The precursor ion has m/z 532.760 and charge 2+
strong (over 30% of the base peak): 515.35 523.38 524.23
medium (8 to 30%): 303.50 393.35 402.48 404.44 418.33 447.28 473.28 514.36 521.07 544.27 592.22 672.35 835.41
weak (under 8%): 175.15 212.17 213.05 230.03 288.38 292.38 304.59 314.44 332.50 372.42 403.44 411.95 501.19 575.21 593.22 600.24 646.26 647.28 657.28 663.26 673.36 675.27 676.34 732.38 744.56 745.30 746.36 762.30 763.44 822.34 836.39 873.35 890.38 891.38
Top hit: DNYQAAVQR
Match probability: 0.99
Mods: none; Calculated monoisotopic mass: 1063.5047 Da; Matched intensity: 57%; Cleavages seen: 7 of 8; Measured neutral mass: 1063.505 Da
Annotation:
* 175.15 = y1+
* 473.28 = y4+
* 544.27 = y5+
* 672.35 = y6+
* 835.41 = y7+
* 418.33 = y7++
* 230.03 = b2+
* 521.07 = b4+
* 592.22 = b5+
* 663.26 = b6+
* 762.30 = b7+
* 890.38 = b8+
* 575.21 = b5-NH3+
* 646.26 = b6-NH3+
* 745.30 = b7-NH3+
* 873.35 = b8-NH3+
* 523.38 = parent-H2O++
* 593.22 = b5+ isotope
* 647.28 = b6-NH3+ isotope
* 673.36 = y6+ isotope
* 746.36 = b7-NH3+ isotope
* 763.44 = b7+ isotope
* 836.39 = y7+ isotope
* 891.38 = b8+ isotope

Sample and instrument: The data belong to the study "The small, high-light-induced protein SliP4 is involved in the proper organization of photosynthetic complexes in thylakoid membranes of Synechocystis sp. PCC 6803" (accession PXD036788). The sample was prepared from Synechocystis sp. PCC 6803. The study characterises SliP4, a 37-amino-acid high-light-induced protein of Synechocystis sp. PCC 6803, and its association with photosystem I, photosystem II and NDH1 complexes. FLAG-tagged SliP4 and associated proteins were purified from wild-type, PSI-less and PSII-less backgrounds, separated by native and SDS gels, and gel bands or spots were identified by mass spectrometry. The enzyme used for digestion was trypsin. The mass spectrometer used for acquisition was LTQ Orbitrap Velos. Low-resolution MS/MS; allow 0.5 m/z on fragment masses.